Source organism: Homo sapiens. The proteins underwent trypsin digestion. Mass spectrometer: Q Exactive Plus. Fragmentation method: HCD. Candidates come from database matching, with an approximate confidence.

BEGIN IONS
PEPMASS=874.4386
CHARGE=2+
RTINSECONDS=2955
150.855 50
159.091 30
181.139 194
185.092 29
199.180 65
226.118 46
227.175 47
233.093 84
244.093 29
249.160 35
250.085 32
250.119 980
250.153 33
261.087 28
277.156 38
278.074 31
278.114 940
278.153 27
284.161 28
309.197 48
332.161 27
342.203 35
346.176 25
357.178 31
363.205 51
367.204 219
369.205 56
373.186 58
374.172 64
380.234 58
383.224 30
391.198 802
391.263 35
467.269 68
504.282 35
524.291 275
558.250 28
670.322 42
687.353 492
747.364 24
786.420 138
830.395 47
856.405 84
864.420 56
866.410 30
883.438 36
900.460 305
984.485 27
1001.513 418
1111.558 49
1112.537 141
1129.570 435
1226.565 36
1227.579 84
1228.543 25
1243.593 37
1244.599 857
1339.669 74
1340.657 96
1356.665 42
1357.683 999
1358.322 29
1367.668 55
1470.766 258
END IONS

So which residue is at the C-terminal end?
R, that is, arginine.

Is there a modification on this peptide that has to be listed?
Yes, it has a heavy SILAC label on R15.

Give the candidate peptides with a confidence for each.
NYILDQTNVYGSAQR[Label:13C(6)]
Conf.: very high, 99%

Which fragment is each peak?
1357.68 (y12) | 250.12 (a2) | 278.11 (b2) | 1244.60 (y11) | 391.20 (b3) | 687.35 (y6) | 1129.57 (y10) | 1001.51 (y9) | 900.46 (y8) | 524.29 (y5) | 1470.77 (y13) | 181.14 (y1) | 1112.54 (y10-NH3) | 786.42 (y7) | 1340.66 (y12-NH3) | 1227.58 (y11-NH3) | 1339.67 (y12-H2O) | 467.27 (y4) | 199.18 (int(IL-CO)) | 374.17 (b3-NH3) | 373.19 (b3-H2O) | 380.23 (y3) | 363.21 (a3) | 1111.56 (y10-H2O) | 309.20 (y2) | 227.18 (int(IL)) | 670.32 (y6-NH3) | 277.16 (int(YI)) | 883.44 (y8-NH3) | 504.28 (b4) | 249.16 (int(YI-CO)) | 342.20 (int(ILD)) | 357.18 (int(LDQ)) | 244.09 (int(DQ)) | 261.09 (b2-NH3) | 984.49 (y9-NH3) | 747.36 (b6)

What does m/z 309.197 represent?
m/z: 309.197 | Ion: y2 | Description: the last 2 residues (QR), charge 1+

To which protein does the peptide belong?
Heterogeneous nuclear ribonucleoprotein U-like protein 1 (HNRNPUL1, Q9BUJ2), residues 501 to 515.

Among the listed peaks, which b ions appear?
b2, b3, b4 and b6.